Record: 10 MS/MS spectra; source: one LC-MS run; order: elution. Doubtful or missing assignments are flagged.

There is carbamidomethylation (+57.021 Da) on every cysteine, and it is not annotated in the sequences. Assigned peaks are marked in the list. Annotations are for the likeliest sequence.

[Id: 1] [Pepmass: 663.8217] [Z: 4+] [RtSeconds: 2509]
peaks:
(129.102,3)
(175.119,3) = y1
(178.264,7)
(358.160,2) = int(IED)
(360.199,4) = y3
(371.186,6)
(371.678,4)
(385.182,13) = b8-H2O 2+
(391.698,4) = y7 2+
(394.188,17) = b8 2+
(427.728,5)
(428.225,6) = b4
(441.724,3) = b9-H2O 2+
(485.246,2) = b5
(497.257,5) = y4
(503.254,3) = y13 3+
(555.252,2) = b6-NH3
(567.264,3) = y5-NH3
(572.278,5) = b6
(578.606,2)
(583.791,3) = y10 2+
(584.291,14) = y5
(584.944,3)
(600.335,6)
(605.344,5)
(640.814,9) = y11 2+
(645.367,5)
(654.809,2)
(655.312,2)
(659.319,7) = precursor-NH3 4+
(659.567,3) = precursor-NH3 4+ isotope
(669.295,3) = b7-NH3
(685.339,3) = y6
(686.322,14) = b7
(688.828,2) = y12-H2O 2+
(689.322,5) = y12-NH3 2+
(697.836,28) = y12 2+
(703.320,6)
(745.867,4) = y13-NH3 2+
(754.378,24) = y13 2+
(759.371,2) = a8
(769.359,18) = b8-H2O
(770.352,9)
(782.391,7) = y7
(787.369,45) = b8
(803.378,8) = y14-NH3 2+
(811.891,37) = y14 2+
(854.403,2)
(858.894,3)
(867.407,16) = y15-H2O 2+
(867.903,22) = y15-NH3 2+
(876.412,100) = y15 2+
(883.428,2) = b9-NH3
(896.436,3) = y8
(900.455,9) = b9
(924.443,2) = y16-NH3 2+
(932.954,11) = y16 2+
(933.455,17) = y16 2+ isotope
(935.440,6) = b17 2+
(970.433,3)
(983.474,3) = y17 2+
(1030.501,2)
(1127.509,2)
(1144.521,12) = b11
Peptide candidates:
1) KGQNGSNTIEDINNNRNPTSHANR at M+1 - very strong
PTMs: none; Explained intensity: 87%; Protein's organism: Saccharomyces cerevisiae

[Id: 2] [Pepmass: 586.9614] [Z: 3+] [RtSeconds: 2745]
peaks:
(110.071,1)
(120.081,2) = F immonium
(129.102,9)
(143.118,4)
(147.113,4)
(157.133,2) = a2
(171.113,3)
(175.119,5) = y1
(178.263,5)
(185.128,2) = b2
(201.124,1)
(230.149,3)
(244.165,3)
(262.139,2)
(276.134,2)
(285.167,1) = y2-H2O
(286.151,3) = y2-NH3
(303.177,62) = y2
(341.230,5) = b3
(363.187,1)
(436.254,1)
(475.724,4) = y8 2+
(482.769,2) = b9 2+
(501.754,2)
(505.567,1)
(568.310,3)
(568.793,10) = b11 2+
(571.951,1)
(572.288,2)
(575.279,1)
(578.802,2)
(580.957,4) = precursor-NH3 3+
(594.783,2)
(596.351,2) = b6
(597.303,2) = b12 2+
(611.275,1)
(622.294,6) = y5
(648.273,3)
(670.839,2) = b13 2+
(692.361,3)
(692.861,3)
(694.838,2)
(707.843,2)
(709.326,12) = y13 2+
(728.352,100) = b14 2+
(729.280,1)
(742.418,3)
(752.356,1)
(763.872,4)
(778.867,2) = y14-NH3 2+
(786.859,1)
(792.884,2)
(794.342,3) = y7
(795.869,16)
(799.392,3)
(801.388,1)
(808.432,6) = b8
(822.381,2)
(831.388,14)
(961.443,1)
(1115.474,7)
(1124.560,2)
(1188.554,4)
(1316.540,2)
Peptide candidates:
1) ALRPTGPDRGDGFDQR at M+1 - very strong
PTMs: none; Explained intensity: 64%; Protein's organism: Saccharomyces cerevisiae

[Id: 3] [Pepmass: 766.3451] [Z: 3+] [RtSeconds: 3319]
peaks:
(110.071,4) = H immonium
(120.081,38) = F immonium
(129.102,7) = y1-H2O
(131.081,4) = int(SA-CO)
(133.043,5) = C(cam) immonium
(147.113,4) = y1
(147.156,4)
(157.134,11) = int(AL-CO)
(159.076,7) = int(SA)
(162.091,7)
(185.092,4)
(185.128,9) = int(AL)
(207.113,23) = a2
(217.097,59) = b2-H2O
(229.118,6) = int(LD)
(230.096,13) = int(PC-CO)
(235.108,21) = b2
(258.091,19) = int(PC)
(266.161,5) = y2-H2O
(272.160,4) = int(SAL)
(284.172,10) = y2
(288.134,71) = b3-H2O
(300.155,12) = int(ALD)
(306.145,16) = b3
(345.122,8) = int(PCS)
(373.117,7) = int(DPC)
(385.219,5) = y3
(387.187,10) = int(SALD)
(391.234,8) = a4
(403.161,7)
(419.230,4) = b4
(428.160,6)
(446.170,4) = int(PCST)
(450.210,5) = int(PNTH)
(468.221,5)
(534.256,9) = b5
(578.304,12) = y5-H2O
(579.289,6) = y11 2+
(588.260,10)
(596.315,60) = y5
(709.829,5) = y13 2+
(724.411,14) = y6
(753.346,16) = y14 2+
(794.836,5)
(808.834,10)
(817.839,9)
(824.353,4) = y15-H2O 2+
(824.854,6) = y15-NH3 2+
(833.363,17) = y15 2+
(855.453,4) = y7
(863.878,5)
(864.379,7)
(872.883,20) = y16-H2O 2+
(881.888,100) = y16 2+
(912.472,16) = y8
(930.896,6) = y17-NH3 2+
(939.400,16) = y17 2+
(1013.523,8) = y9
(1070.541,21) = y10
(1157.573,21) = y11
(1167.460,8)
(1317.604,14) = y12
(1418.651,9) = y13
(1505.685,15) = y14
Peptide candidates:
1) FSALDPCSTCSGTGMKPNTHK at M+1 - very strong
PTMs: only the fixed ones; Explained intensity: 90%; Protein's organism: Saccharomyces cerevisiae

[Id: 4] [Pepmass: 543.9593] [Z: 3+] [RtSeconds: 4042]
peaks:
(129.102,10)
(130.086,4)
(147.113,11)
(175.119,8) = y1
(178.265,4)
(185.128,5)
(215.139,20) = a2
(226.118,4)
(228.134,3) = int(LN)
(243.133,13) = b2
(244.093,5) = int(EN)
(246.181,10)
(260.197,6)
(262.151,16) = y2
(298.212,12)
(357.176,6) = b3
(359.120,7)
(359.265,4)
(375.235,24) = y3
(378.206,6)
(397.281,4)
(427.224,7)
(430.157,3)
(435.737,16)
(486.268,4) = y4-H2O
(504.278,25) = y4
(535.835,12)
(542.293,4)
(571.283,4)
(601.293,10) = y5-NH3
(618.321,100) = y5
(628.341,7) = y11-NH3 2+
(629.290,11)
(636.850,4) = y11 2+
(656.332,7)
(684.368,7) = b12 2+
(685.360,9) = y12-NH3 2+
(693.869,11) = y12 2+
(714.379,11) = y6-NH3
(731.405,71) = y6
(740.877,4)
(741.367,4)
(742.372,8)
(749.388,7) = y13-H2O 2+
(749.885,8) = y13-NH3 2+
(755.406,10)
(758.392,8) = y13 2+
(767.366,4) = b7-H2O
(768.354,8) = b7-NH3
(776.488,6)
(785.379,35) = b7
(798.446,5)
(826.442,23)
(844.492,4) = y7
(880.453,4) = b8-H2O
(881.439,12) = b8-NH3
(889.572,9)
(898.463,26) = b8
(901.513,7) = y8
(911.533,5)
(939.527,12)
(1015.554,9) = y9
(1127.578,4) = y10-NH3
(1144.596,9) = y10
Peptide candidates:
1) LENKENGLLNEISR at M+1 - very strong
PTMs: none; Explained intensity: 68%; Protein's organism: Saccharomyces cerevisiae

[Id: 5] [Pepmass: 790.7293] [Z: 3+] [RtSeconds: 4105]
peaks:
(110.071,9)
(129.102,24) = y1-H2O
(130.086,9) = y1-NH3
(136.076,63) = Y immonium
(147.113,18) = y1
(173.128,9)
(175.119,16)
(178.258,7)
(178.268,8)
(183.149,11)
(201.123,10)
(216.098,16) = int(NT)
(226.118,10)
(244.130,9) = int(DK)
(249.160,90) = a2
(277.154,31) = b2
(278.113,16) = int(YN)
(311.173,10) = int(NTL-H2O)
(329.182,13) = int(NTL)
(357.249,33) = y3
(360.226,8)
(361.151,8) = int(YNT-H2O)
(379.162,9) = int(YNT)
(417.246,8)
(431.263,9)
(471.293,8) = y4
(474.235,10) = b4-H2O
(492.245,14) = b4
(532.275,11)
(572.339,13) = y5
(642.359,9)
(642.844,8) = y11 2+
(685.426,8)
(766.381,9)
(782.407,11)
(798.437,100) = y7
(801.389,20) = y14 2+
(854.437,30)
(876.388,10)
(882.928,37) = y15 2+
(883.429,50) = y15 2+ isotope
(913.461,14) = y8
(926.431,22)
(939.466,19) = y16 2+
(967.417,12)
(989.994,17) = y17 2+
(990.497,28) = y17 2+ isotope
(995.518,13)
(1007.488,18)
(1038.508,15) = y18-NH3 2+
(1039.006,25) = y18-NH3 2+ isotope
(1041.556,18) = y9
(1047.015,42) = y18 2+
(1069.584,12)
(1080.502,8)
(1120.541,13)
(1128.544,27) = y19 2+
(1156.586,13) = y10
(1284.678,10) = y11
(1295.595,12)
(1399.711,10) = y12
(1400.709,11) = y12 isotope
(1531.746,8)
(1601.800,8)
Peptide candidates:
1) IYNTLYAMDKDKDPETNPIK at M+1 - very strong
PTMs: none; Explained intensity: 73%; Protein's organism: Saccharomyces cerevisiae

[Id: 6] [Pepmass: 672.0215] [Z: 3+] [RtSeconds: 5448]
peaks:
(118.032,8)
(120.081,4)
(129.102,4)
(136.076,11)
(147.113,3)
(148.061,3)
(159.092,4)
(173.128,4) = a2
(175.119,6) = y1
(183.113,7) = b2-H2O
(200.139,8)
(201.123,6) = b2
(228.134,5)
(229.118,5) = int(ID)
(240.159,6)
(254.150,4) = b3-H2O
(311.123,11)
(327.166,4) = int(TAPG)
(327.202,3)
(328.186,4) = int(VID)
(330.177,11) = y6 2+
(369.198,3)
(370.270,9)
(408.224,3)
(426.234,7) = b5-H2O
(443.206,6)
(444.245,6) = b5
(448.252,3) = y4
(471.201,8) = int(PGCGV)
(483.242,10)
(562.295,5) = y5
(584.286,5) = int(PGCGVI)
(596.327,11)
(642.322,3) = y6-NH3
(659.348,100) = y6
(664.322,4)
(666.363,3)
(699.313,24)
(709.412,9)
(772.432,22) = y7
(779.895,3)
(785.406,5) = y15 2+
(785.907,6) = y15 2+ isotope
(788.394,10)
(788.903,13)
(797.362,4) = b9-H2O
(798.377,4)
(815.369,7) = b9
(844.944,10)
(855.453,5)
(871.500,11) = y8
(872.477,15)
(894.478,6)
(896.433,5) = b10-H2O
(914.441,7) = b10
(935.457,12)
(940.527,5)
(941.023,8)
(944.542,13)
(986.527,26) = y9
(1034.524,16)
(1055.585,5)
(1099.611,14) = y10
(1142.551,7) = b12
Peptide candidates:
1) VTATAPGCGVIDVLPNSVSR at M+1 - very strong
PTMs: only the fixed ones; Explained intensity: 52%; Protein's organism: Saccharomyces cerevisiae

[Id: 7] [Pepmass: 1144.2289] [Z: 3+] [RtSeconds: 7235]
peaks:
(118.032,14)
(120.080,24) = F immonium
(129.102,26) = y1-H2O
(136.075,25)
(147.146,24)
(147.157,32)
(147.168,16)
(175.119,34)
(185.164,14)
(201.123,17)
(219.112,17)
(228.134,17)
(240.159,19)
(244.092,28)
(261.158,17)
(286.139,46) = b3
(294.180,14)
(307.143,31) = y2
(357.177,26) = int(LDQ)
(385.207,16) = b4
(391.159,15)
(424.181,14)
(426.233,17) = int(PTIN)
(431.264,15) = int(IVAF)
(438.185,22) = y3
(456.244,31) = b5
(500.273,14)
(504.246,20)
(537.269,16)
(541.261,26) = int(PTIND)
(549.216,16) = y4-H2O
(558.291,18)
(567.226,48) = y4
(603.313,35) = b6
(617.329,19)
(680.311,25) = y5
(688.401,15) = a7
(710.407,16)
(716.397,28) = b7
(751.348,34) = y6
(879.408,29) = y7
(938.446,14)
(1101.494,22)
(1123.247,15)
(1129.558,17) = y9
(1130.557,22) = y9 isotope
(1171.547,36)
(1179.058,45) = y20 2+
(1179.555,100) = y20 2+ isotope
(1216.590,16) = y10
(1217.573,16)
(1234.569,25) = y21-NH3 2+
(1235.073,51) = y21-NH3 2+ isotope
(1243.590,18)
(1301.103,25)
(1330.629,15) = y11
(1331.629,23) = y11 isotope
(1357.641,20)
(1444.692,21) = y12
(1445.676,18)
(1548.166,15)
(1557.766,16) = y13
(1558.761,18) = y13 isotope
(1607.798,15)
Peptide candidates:
1) GDIVAFLLDQPTINDCVLNNSHLQAIEMCK at M+2 - weak
2) GDIVAFLLDQPTIN[Deamidated]DCVLNNSHLQAIEMCK at M+1 - very weak
3) GDIVAFLLDQPTINDCVLN[Deamidated]NSHLQAIEMCK at M+1 - very weak
4) GDIVAFLLDQ[Deamidated]PTINDCVLNNSHLQAIEMCK at M+1 - very weak
Either deamidation, or the instrument picked a heavier isotope.
Protein's organism: Saccharomyces cerevisiae

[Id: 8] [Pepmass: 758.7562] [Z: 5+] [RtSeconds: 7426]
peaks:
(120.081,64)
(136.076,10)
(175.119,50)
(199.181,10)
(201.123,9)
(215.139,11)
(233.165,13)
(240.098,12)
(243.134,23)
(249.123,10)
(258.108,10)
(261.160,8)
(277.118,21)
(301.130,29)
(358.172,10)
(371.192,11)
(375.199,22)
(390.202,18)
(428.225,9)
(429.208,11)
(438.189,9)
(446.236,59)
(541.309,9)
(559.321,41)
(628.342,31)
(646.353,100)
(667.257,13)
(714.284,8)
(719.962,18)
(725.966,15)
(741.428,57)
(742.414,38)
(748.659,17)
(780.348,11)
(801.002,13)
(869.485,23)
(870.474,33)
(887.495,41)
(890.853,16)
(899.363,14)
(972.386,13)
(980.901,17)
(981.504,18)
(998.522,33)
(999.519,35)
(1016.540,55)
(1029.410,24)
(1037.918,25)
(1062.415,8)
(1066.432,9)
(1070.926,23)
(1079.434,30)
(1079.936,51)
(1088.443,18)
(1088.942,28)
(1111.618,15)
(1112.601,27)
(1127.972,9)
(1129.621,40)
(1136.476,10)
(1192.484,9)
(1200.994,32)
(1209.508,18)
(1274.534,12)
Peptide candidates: no reliable match

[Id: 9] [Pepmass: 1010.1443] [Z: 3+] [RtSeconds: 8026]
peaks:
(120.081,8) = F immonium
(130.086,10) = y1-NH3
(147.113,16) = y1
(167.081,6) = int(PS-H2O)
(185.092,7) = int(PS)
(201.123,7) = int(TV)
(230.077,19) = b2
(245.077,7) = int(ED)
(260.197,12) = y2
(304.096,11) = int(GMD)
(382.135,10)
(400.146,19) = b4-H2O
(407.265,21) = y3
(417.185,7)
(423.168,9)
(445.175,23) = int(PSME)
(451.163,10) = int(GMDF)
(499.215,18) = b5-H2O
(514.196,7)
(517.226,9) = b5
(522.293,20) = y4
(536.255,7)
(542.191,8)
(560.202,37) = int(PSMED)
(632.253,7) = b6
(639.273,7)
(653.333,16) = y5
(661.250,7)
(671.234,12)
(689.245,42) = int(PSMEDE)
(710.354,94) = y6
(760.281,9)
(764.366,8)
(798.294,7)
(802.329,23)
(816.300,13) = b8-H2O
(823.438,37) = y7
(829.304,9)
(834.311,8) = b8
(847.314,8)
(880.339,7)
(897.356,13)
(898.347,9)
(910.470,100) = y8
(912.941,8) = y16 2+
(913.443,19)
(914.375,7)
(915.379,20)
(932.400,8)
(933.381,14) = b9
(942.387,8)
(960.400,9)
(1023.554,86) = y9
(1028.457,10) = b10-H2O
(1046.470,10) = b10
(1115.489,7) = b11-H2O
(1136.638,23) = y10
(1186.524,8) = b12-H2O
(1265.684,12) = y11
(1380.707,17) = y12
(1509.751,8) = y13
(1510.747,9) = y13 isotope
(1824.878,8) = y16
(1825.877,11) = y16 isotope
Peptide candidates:
1) NDSTVN[Deamidated]DSVISAPSMEDEILSLGMDFIK - strong
PTMs: deamidation on N6; Explained intensity: 77%; Protein's organism: Saccharomyces cerevisiae

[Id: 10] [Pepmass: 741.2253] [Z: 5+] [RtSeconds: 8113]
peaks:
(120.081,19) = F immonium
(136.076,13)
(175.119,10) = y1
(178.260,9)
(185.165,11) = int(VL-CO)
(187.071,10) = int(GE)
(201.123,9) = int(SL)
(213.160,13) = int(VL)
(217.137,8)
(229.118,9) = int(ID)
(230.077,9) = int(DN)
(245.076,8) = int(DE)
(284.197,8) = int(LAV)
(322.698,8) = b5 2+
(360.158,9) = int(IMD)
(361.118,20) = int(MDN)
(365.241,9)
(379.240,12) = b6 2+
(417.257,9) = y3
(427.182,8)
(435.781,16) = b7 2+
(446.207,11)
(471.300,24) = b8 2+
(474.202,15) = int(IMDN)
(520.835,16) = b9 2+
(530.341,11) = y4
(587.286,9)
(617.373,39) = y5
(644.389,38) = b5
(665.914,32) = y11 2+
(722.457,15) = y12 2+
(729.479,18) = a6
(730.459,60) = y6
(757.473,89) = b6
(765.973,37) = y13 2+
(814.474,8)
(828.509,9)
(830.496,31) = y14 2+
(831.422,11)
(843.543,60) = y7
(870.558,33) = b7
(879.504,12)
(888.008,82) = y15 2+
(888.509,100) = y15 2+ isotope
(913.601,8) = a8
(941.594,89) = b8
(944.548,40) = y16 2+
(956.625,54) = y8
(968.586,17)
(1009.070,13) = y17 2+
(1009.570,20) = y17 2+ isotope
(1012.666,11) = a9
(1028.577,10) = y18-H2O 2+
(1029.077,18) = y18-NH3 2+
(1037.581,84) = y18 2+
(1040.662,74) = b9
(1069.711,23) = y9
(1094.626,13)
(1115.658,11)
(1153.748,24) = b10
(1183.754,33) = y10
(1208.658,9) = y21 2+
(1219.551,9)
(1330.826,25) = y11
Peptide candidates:
1) FRVLQLLAVIMDNIGEIDESLFNLLILSLNKR at M+2 - very strong
PTMs: none; Explained intensity: 90%; Protein's organism: Saccharomyces cerevisiae

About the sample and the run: Organism: Saccharomyces cerevisiae. Crosslinking mass spectrometry of recombinant budding yeast proteins to map how the shugoshin Sgo1 binds the condensin subunit Ycg1. Full-length Sgo1 with the condensin holo-complex, and an Sgo1 fragment (350-590) with a Ycg1-Brn1 subcomplex, were crosslinked with BS3 or EDC and the crosslinked bands were digested and analysed. Purified proteins crosslinked with BS3 (or EDC/NHS), resolved by SDS-PAGE, bands reduced, alkylated, digested with GluC plus trypsin or trypsin only; EASY-Spray 50 cm C18 nanoLC, Orbitrap Fusion Lumos, high/high MS and MS2 in Orbitrap. The digest was prepared with trypsin. Analysis was carried out on Orbitrap Fusion Lumos.